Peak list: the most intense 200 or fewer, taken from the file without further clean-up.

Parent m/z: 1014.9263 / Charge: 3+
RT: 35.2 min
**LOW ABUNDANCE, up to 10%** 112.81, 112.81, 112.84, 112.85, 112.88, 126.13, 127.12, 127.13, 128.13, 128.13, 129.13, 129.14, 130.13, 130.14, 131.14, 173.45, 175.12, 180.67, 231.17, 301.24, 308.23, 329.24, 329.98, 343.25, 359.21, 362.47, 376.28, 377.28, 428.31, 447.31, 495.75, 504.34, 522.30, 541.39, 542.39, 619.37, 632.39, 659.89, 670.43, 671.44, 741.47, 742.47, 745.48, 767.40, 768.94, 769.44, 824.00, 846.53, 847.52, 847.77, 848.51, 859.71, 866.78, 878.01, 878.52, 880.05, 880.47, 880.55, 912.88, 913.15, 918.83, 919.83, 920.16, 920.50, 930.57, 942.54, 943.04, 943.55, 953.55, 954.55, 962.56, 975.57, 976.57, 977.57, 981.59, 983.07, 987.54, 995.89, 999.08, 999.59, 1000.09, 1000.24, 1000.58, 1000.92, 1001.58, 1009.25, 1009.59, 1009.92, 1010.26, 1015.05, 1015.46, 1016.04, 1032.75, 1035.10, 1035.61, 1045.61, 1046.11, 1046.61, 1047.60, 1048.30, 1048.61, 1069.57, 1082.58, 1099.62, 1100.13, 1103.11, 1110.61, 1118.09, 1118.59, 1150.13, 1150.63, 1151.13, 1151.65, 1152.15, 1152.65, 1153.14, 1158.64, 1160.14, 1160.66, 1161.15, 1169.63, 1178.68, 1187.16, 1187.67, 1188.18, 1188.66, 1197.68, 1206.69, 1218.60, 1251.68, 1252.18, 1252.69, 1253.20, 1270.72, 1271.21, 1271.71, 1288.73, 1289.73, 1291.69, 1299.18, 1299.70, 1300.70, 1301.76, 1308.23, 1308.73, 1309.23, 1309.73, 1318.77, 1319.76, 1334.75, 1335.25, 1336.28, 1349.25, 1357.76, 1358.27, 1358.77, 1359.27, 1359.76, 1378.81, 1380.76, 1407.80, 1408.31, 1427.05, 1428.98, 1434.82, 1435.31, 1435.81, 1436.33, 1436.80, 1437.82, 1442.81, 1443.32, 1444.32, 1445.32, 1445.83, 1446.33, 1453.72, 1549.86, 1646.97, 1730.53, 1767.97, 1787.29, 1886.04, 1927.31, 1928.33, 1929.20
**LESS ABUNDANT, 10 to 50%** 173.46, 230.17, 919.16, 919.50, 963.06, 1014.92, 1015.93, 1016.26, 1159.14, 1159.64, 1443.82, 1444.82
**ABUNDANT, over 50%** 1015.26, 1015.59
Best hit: [TMT6plex]-VVLEAPDETTLK[TMT6plex]ELAETLQQK[TMT6plex] (confidence 0.99)
Modified residues: a TMT 6/10/11-plex tag on the N-terminus, a TMT 6/10/11-plex tag on K12 and a TMT 6/10/11-plex tag on K21; Chemical formula: C127[13C]12H235N28[15N]3O43; Error: +3.4 ppm; Intensity explained: 28%; Bonds covered: 19 of 20; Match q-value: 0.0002; Source protein: Putative peptidyl-tRNA hydrolase PTRHD1 (PTRHD1, Q6GMV3); Protein's organism: Homo sapiens; Measured neutral mass: 3041.757 Da; Stretches of unproven order: L11-K12
Fragment assignments: prec^3 = 1014.92; intact tag = 230.17; tag reporter = 130.14; b4 = 670.43; y16^2+i = 1152.15; y20^2+i = 1358.27; tag reporter = 128.13; b5 = 741.47; prec-17^3+i = 1009.59; tag reporter = 129.13; b2 = 428.31; b1 = 329.24; tag reporter = 129.14; tag reporter = 127.13; tag reporter = 131.14; tag reporter = 126.13; y16^2 = 1151.65; y1 = 376.28; tag reporter = 130.13; tag reporter = 128.13; y20^2+2i = 1358.77; prec-17^3 = 1009.25; y16^2+2i = 1152.65; b13^2+i = 943.04; b3 = 541.39; b5+i = 742.47; y5 = 846.53; y20^2 = 1357.76; tag reporter = 127.12; b4+i = 671.44; a1 = 301.24; prec-17^3+2i = 1009.92; b14^2 = 999.08; y2 = 504.34; y19-17^2 = 1299.70; y4 = 745.48; b13^2 = 942.54; y9-18 = 1270.72; y20^2+3i = 1359.27; y9 = 1288.73; y14^2 = 1045.61; y3 = 632.39; y6 = 975.57; b13^2+2i = 943.55; b3+i = 542.39; b7 = 953.55; b14^2+2i = 1000.09; b12^2 = 878.01; y17^2 = 1187.16; y9+i = 1289.73; y19^2 = 1308.23; b18-17^2 = 1197.68; y6+i = 976.57; y1+i = 377.28; prec-17^3+3i = 1010.26; b14^2+i = 999.59; intact tag+i = 231.17; b7+i = 954.55; y11^2+i = 880.55; b8 = 1082.58; y11^2 = 880.05; y18^2 = 1251.68; y6+2i = 977.57; y15^2 = 1103.11; y12^2 = 930.57; y20-17^2 = 1349.25; y16^2+3i = 1153.14

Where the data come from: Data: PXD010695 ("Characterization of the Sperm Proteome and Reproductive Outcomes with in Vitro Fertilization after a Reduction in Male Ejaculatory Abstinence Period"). Origin (species): Homo sapiens. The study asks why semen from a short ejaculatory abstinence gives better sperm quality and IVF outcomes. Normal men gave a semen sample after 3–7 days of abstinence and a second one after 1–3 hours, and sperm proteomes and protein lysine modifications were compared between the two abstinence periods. For digestion, trypsin was used. Recorded with HCD fragmentation (instrument: Orbitrap Fusion).